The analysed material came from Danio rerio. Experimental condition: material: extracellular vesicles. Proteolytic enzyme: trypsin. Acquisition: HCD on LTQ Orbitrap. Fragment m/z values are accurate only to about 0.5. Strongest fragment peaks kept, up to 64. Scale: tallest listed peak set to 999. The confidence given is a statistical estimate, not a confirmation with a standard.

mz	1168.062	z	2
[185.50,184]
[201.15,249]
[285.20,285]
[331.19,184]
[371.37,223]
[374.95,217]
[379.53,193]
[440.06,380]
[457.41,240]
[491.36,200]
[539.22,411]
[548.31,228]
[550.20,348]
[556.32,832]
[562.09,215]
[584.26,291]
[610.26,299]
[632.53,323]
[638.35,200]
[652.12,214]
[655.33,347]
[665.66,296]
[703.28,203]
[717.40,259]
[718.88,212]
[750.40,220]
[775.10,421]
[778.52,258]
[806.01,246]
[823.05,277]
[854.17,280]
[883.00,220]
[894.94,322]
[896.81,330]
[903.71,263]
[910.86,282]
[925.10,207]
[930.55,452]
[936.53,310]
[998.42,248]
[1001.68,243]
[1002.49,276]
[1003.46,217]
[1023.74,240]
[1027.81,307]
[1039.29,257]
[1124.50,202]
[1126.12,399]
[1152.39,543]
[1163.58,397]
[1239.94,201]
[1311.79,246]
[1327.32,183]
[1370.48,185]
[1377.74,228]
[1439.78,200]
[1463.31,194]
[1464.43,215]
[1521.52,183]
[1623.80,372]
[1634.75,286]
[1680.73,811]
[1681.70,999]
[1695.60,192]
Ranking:
#1 VAAENAVGPSEFC[+57.0215]ELEDSVLAK (0.90)
Modified residues: carbamidomethylation on C13; Theoretical neutral mass: 2334.1049 Da; Backbone bonds with an ion: 8 of 21; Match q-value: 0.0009; Organism: Danio rerio; Observed mass: 2334.109 Da; Stretches of unproven order: V1-E4, N5-A6, P9-S10, E11-F12, C13-E16, D17-V19, L20-K22
What each peak is: 331.19 = y3, 632.53 = y6, 1163.58 = y10, 1439.78 = y12, 1623.80 = y14, 1680.73 = y15, 371.37 = b4, 556.32 = b6, 655.33 = b7, 201.15 = y2-NH3, 539.22 = b6-NH3, 638.35 = b7-NH3, 1681.70 = y15+i